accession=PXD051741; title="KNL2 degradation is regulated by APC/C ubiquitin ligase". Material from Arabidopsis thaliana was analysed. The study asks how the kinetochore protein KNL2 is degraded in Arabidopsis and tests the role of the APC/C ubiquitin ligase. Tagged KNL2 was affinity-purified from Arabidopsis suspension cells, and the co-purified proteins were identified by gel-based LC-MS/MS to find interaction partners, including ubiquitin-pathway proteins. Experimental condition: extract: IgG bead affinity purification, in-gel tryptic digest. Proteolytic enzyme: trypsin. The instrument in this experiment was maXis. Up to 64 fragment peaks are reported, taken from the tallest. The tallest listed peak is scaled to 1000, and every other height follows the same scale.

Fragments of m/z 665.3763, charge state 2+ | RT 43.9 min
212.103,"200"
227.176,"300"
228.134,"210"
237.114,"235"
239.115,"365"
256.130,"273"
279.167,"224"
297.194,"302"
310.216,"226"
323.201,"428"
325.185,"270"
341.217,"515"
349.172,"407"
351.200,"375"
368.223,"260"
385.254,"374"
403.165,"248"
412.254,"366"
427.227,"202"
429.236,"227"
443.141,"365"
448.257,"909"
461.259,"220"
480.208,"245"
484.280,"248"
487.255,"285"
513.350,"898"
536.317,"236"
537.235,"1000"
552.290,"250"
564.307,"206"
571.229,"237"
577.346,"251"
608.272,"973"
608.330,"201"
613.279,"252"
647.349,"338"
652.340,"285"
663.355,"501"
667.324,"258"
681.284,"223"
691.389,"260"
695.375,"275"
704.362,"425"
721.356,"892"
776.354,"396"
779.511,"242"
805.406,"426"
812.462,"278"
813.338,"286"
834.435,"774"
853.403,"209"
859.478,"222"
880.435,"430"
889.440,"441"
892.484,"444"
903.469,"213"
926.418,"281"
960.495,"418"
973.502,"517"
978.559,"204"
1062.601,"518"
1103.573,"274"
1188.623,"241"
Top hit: ILTLLSDEQAAR 0.90
PTMs: none; Calculated monoisotopic mass: 1328.7300 Da; Backbone bonds with an ion: 3 of 11
Fragment matches:
212.103,"200" (?)
227.176,"300" (b2)
228.134,"210" (?)
237.114,"235" (?)
239.115,"365" (?)
256.130,"273" (?)
279.167,"224" (?)
297.194,"302" (?)
310.216,"226" (b3-H2O)
323.201,"428" (?)
325.185,"270" (?)
341.217,"515" (?)
349.172,"407" (?)
351.200,"375" (?)
368.223,"260" (?)
385.254,"374" (?)
403.165,"248" (?)
412.254,"366" (?)
427.227,"202" (?)
429.236,"227" (?)
443.141,"365" (?)
448.257,"909" (?)
461.259,"220" (?)
480.208,"245" (?)
484.280,"248" (?)
487.255,"285" (?)
513.350,"898" (?)
536.317,"236" (?)
537.235,"1000" (?)
552.290,"250" (y10++)
564.307,"206" (?)
571.229,"237" (?)
577.346,"251" (?)
608.272,"973" (?)
608.330,"201" (?)
613.279,"252" (?)
647.349,"338" (?)
652.340,"285" (?)
663.355,"501" (?)
667.324,"258" (?)
681.284,"223" (?)
691.389,"260" (?)
695.375,"275" (?)
704.362,"425" (?)
721.356,"892" (?)
776.354,"396" (y7)
779.511,"242" (?)
805.406,"426" (?)
812.462,"278" (?)
813.338,"286" (?)
834.435,"774" (?)
853.403,"209" (?)
859.478,"222" (?)
880.435,"430" (?)
889.440,"441" (y8)
892.484,"444" (?)
903.469,"213" (?)
926.418,"281" (?)
960.495,"418" (?)
973.502,"517" (?)
978.559,"204" (?)
1062.601,"518" (?)
1103.573,"274" (y10)
1188.623,"241" (?)